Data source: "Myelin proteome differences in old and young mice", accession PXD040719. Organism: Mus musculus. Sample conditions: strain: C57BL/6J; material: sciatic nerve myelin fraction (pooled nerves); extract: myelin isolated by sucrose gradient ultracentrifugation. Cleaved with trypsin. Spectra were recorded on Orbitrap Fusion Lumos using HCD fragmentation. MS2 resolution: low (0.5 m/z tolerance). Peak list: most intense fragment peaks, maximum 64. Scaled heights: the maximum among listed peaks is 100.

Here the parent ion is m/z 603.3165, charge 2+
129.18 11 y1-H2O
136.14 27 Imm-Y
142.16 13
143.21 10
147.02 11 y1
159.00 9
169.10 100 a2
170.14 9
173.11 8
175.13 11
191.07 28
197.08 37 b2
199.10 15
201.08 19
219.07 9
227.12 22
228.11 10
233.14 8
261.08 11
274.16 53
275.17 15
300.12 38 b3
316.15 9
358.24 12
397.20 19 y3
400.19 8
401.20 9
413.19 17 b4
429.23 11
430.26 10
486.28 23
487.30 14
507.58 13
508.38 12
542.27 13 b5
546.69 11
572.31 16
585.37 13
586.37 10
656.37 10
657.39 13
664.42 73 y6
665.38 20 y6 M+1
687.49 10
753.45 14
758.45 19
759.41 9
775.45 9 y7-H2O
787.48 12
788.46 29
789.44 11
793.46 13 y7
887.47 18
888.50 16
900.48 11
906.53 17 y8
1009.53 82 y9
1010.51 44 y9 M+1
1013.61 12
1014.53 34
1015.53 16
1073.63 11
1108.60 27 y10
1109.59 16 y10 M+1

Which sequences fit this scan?
PVCLEPGISYK [confident]